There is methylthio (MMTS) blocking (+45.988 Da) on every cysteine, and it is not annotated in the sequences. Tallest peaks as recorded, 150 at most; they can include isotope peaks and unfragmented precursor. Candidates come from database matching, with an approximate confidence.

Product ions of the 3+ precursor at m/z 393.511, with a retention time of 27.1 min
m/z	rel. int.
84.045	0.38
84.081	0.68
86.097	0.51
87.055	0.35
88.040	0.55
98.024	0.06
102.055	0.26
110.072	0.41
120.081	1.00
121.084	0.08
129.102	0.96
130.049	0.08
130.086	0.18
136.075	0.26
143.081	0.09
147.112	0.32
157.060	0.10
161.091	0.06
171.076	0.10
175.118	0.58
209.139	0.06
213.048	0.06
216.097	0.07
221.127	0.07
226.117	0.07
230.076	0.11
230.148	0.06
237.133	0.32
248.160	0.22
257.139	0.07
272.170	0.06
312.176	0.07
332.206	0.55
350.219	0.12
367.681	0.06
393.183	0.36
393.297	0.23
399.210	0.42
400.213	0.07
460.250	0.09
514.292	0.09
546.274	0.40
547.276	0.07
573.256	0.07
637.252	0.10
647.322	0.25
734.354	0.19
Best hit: NDNTSTFSHR
Confidence: secure
PTMs: none | Chemical formula: C47H71N17O19 | Theoretical neutral mass: 1177.5112 Da | Matched intensity: 41% | Backbone bonds with an ion: 7 of 9 | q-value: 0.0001 | Organism: Saccharomyces cerevisiae | Observed mass: 1177.511 Da
Peak assignments: a1 87.055 | imm(D) 88.040 | imm(H) 110.072 | imm(F) 120.081 | imm(F) 13C 121.084 | y1 175.118 | b2-NH3 213.048 | b2 230.076 | y2 312.176 | y6^2 367.681 | y3 399.210 | y3 13C 400.213 | y4 546.274 | y4 13C 547.276 | y5 647.322 | y6 734.354

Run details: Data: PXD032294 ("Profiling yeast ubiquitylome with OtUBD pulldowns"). Sample: Saccharomyces cerevisiae. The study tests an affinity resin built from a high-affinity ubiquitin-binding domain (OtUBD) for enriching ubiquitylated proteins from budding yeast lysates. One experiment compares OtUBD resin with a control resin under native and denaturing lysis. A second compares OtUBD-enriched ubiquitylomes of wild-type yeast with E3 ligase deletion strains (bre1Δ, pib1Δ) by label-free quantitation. Conditions of this sample: material: whole cell lysate, affinity pulldown eluate; medium: YPD; time: mid-exponential phase. The proteins underwent trypsin digestion. The measurements were made on Q Exactive.